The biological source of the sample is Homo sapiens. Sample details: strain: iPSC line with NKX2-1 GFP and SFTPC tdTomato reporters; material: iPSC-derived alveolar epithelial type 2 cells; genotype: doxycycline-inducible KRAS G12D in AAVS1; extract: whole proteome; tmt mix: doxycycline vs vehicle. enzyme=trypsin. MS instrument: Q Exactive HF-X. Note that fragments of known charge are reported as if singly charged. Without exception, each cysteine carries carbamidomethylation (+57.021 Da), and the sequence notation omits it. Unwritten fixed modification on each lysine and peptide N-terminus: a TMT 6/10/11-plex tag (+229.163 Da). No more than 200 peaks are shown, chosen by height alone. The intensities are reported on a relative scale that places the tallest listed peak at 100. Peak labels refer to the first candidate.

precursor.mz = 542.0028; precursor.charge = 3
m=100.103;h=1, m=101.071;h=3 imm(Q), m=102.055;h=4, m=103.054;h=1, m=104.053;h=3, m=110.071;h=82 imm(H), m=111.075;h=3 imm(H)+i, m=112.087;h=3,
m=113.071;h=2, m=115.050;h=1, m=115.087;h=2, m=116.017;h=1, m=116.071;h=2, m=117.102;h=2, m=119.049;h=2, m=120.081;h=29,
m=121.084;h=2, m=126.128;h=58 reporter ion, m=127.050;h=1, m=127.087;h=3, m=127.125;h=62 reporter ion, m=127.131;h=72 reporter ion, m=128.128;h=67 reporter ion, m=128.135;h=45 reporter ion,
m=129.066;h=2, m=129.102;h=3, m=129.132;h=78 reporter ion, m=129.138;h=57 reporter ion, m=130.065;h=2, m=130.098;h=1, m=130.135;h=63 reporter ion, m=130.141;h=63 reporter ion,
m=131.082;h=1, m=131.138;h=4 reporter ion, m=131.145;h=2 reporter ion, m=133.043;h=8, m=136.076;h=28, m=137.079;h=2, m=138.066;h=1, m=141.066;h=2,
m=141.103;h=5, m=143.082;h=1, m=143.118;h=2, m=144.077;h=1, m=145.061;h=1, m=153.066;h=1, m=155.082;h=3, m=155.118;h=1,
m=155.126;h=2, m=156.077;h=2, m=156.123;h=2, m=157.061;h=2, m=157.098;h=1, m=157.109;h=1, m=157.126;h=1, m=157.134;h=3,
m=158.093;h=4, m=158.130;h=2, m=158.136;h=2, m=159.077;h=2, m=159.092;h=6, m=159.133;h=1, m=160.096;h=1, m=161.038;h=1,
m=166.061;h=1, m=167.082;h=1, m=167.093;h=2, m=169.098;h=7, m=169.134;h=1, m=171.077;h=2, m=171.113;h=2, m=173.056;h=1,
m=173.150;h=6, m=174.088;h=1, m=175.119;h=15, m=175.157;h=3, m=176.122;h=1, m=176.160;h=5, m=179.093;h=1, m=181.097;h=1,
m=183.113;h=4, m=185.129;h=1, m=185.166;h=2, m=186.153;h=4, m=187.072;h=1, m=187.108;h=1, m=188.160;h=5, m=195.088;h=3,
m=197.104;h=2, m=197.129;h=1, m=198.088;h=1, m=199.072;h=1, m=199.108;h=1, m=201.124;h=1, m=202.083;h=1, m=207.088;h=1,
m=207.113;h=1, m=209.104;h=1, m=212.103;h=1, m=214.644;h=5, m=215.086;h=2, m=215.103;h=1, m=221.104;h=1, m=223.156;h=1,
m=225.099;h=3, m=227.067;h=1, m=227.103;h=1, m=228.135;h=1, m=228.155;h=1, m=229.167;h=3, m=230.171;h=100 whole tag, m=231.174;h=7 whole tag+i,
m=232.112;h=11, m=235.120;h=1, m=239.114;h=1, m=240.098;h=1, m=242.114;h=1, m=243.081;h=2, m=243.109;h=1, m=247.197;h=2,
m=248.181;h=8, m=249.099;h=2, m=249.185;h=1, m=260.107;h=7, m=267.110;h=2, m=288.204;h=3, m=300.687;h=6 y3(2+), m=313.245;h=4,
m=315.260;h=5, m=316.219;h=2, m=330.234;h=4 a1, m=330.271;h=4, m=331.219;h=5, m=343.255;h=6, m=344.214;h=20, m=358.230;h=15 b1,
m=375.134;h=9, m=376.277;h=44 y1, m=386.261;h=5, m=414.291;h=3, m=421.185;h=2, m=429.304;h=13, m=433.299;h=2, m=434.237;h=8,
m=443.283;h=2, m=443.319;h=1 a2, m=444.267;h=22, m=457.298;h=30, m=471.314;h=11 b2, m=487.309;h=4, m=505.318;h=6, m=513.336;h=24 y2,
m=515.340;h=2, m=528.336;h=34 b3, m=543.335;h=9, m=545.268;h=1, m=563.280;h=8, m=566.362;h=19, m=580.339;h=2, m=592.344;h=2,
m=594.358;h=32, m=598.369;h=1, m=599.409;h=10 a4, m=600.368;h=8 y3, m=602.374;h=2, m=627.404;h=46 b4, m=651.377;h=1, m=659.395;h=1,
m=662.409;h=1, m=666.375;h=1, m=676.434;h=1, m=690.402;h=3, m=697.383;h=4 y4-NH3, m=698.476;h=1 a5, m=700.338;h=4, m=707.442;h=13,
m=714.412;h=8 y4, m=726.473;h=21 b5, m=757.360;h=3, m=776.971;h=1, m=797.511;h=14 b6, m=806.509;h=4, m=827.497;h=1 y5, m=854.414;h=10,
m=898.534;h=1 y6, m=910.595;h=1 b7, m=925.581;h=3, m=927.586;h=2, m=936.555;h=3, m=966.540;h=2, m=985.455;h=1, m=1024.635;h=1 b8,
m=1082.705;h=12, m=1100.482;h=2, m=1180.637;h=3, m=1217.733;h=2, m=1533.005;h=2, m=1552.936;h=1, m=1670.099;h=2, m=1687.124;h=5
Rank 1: QLGVVALNSHK
Probability correct: 99%
Mods: only the fixed ones | Mass error: -0.5 ppm | Explained intensity: 62% | Backbone bonds with an ion: 10 of 10 | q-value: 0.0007 | Protein match: Ubinuclein-2 (UBN2, Q6ZU65) | Protein's organism: Homo sapiens | Observed mass: 1622.987 Da | Order taken from the database: none